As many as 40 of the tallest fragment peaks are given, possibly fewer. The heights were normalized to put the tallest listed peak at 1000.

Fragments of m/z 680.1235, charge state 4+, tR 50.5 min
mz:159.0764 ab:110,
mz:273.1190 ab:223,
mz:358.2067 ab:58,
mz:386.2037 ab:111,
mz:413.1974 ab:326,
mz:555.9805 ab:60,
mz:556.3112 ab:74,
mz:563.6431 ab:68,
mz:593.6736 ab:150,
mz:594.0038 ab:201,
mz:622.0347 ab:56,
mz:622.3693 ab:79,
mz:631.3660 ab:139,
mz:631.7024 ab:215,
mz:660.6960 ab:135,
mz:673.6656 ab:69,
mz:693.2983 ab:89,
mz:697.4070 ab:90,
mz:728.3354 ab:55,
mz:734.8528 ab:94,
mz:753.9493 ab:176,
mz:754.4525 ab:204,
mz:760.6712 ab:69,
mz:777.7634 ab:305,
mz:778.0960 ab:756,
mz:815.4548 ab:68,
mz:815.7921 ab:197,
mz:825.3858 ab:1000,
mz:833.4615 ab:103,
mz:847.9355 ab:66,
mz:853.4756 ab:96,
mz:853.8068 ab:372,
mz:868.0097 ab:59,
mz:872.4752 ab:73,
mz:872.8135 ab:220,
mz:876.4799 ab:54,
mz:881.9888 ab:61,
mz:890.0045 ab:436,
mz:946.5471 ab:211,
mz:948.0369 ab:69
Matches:
  TGNLPANMKKNRVLQIIPYEFNR picked at isotope +1 0.90
Bonds covered: 8 of 22
Taxon: Homo sapiens
Measured neutral mass: 2716.465 Da (M+1 peak)
Order taken from the database: P5-Q15, Y19-R23
Peaks accounted for:
mz:159.0764 ab:110 <b_2>,
mz:273.1190 ab:223 <b_3>,
mz:358.2067 ab:58 <a_4>,
mz:386.2037 ab:111 <b_4>,
mz:413.1974 ab:326 <y_6²⁺>,
mz:555.9805 ab:60 <b_15³⁺>,
mz:556.3112 ab:74 <b_15³⁺ M+1>,
mz:563.6431 ab:68 <?>,
mz:593.6736 ab:150 <b_16³⁺>,
mz:594.0038 ab:201 <b_16³⁺ M+1>,
mz:622.0347 ab:56 <?>,
mz:622.3693 ab:79 <?>,
mz:631.3660 ab:139 <b_17³⁺>,
mz:631.7024 ab:215 <b_17³⁺ M+1>,
mz:660.6960 ab:135 <?>,
mz:673.6656 ab:69 <?>,
mz:693.2983 ab:89 <?>,
mz:697.4070 ab:90 <?>,
mz:728.3354 ab:55 <y_5>,
mz:734.8528 ab:94 <?>,
mz:753.9493 ab:176 <?>,
mz:754.4525 ab:204 <?>,
mz:760.6712 ab:69 <?>,
mz:777.7634 ab:305 <y_19³⁺>,
mz:778.0960 ab:756 <y_19³⁺ M+1>,
mz:815.4548 ab:68 <y_20³⁺>,
mz:815.7921 ab:197 <y_20³⁺ M+1>,
mz:825.3858 ab:1000 <y_6>,
mz:833.4615 ab:103 <b_15²⁺>,
mz:847.9355 ab:66 <?>,
mz:853.4756 ab:96 <y_21³⁺>,
mz:853.8068 ab:372 <y_21³⁺ M+1>,
mz:868.0097 ab:59 <?>,
mz:872.4752 ab:73 <y_22³⁺>,
mz:872.8135 ab:220 <y_22³⁺ M+1>,
mz:876.4799 ab:54 <?>,
mz:881.9888 ab:61 <?>,
mz:890.0045 ab:436 <b_16²⁺>,
mz:946.5471 ab:211 <b_17²⁺>,
mz:948.0369 ab:69 <?>

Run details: Sample source (organism): Homo sapiens. Protease used: trypsin. How were the ions fragmented? By HCD.